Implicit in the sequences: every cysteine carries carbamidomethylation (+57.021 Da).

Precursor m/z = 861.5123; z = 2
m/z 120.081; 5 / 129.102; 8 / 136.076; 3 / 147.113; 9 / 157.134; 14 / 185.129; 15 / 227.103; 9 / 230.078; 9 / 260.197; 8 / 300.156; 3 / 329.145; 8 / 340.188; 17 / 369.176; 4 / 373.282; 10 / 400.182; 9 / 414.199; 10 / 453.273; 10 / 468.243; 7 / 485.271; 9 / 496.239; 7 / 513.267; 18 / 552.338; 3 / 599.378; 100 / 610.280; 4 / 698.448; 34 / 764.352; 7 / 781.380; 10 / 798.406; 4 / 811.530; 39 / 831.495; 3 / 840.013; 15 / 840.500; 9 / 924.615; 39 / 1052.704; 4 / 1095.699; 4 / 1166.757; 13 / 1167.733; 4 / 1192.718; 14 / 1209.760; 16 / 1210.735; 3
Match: AIDNVNK[+43.0058]IIVPELLK
Reliability: fairly high
PTMs: carbamylation on K7; Elemental formula: C78H136N20O23; Calculated mass: 1721.0087 Da; Intensity explained: 79%; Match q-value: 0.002; Precursor neutral mass: 1721.010 Da
What each peak is: 599.378 y5, 924.615 y8, 811.530 y7, 698.448 y6, 513.267 b5, 340.188 int PEL, 1209.760 y10, 185.129 b2, 157.134 a2, 781.380 b7-17, 414.199 b4, 453.273 int PELL, 373.282 y3, 485.271 a5, 147.113 y1, 230.078 int DN, 227.103 int PE, 129.102 y1-18, 329.145 int DNV, 260.197 y2, 496.239 b5-17, 798.406 b7, 610.280 b6-17, 300.156 b3

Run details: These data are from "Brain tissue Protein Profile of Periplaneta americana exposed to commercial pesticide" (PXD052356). Organism(s): Periplaneta americana. Brain lysate in urea/thiourea buffer, TCEP/DTT reduction, trypsin digestion, desalting; EASY-nLC 1200 with PepMap C18 50 cm column, 60 min gradient; Q Exactive Plus Orbitrap, m/z 350-2000. Recorded for this sample: material: brain tissue; treatment: commercial pesticide (Laxman Rekha). The peptides come from proteins digested with trypsin. Fragmentation method: HCD.